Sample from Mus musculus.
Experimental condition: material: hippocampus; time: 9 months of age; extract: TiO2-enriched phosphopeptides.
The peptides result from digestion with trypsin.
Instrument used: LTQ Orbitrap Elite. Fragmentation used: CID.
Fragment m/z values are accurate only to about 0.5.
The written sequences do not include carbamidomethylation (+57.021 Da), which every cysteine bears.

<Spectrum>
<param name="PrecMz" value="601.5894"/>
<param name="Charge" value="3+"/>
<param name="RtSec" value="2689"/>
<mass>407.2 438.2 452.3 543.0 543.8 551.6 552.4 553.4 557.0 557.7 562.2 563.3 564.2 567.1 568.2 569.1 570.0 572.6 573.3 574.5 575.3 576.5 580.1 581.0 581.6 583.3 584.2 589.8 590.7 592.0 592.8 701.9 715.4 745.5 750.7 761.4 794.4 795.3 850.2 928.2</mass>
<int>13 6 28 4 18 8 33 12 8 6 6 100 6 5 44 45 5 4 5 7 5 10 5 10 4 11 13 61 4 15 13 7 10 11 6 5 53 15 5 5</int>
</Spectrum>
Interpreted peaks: 452.3 y(8)^2+; 569.1 prec-98^3+; 574.5 y(10)^2+; 584.2 b(10)-18^2+; 701.9 y(13)-98^2+; 715.4 y(12)^2+; 745.5 y(14)-98^2+; 750.7 y(13)^2+; 794.4 y(14)^2+
Proposed sequence: NTSAS[Phospho]DEDERLSVGSR
Assignment confidence: 65%
Other contenders: NTSASDEDERLSVGS[Phospho]R 15%; NTSASDEDERLS[Phospho]VGSR 5%